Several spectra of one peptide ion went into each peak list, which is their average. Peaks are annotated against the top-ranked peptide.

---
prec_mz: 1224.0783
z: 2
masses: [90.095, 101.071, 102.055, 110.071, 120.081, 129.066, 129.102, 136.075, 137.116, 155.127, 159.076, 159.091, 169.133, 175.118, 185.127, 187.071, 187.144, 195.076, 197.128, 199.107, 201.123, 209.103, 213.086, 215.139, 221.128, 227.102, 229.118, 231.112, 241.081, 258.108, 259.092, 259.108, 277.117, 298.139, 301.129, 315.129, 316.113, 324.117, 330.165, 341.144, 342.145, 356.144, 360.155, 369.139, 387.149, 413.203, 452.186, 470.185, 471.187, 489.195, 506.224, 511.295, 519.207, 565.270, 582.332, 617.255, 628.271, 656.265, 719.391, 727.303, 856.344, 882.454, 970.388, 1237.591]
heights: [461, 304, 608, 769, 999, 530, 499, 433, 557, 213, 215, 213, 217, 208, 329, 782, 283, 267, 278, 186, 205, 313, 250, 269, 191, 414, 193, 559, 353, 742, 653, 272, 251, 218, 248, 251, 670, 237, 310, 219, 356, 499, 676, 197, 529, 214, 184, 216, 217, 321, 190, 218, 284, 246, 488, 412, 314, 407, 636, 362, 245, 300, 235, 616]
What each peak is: 155.127 y1; 511.295 y4; 582.332 y5; 719.391 y6; 882.454 y7; 1237.591 y10; 129.066 b2; 258.108 b3; 387.149 b4; 137.116 y1-H2O; 369.139 b4-H2O; 617.255 b6-H2O; 101.071 a2; 315.129 int. AEN; 316.113 int. GEE; 330.165 int. TID; 356.144 int. PEE; 452.186 int. HAEN; 519.207 int. PEEY; 656.265 int. PEEYH; 727.303 int. PEEYHA; 102.055 imm(E); 110.071 imm(H); 120.081 imm(F); 136.075 imm(Y); 259.108 b3 M+1
Suggested sequence: AGEEFTIDVTFPEEYHAENLK(+8.01) (very likely)
Modifications: a heavy SILAC label on K21
Formula: C104[13C]6H159N23[15N]2O38
Monoisotopic mass: 2446.1420 Da
Taxon: Escherichia coli

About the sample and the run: Source organism: Escherichia coli. Fragmentation mode: HCD.